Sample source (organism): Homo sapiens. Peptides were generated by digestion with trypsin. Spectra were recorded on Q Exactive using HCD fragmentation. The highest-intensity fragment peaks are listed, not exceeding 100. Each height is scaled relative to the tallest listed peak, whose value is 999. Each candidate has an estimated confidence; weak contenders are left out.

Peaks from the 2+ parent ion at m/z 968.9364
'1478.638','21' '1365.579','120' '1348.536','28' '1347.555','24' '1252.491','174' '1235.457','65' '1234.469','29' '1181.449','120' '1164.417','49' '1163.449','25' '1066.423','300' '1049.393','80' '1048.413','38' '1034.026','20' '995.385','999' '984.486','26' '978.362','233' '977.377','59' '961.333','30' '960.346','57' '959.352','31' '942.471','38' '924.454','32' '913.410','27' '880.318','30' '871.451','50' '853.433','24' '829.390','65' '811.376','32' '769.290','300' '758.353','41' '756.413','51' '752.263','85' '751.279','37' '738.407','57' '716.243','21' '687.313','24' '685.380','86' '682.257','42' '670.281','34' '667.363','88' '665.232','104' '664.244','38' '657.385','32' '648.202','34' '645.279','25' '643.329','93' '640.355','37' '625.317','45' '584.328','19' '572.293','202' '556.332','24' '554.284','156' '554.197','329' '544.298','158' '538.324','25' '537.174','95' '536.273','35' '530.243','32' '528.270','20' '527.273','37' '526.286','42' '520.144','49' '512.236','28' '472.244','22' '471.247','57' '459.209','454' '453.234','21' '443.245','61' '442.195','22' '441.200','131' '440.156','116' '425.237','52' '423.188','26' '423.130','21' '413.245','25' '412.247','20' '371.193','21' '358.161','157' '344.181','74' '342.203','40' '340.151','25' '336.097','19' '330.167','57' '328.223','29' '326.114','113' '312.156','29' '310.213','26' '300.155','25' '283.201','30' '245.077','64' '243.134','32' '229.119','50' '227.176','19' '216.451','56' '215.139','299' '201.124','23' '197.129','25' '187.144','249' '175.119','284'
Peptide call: TLEDILADAPESQNNC(+47.98)R, 0.90
Formula: C76H125N23O34S
Theoretical neutral mass: 1935.8480 Da
Error: +5.3 ppm
Bonds covered: 14 of 16
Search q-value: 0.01
Order taken from the database: T1-L2, P10-E11
Ion assignments: y1 at 175.12, a2 at 187.14, b2-H2O at 197.13, int(DI-CO) at 201.12, b2 at 215.14, int(IL) at 227.18, int(DI) at 229.12, int(LE) at 243.13, int(ED) at 245.08, int(LAD) at 300.16, y2 at 326.11, int(LED-H2O) at 340.15, int(DIL) at 342.20, b3 at 344.18, int(LED) at 358.16, int(LADA) at 371.19, y3-NH3 at 423.13, y3 at 440.16, b4-H2O at 441.20, int(PESQ) at 442.20, b4 at 459.21, int(LEDI) at 471.25, y4-NH3 at 537.17, a5 at 544.30, y4 at 554.20, b5-H2O at 554.28, b5 at 572.29, a6 at 657.39, y5-NH3 at 665.23, b6-H2O at 667.36, int(PESQNN) at 670.28, y5 at 682.26, b6 at 685.38, b7-H2O at 738.41, y6-H2O at 751.28, y6-NH3 at 752.26, b7 at 756.41, y6 at 769.29, b8-H2O at 853.43, y7-H2O at 880.32, b9 at 942.47, y8-H2O at 977.38, y8-NH3 at 978.36, y8 at 995.39, y9-H2O at 1048.41, y9-NH3 at 1049.39, y9 at 1066.42, y10-H2O at 1163.45, y10-NH3 at 1164.42, y10 at 1181.45, y11-H2O at 1234.47, y11-NH3 at 1235.46, y11 at 1252.49, y12-H2O at 1347.56, y12-NH3 at 1348.54, y12 at 1365.58